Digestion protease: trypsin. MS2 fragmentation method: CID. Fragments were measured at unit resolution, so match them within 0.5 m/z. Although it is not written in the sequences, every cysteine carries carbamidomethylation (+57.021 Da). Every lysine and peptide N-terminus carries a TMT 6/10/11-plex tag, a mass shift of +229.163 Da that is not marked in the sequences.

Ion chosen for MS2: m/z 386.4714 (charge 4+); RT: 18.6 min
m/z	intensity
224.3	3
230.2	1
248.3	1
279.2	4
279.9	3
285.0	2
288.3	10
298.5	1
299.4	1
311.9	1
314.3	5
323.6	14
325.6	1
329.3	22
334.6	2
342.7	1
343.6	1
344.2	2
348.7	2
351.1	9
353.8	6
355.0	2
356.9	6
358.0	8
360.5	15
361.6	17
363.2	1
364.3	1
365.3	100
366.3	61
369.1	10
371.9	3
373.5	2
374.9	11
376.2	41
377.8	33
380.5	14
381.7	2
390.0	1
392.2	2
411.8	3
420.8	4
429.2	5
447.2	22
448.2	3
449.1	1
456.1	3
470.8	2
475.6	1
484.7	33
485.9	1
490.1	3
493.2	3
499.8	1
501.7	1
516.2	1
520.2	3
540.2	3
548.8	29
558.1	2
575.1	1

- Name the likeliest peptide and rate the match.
  HTEVSGQQAK - very high, 99%

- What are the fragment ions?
  288.3 y3 2+; 376.2 y1; 420.8 b6 2+; 447.2 y2; 448.2 y2 13C; 484.7 b7 2+; 548.8 b8 2+

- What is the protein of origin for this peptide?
  Tripartite motif-containing protein 46 (Trim46, Q7TNM2), residues 301 to 310.

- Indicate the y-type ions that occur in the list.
  y1, y2 and y3.

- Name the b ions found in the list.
  b6, b7 and b8.

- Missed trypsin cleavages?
  Missed cleavages: none.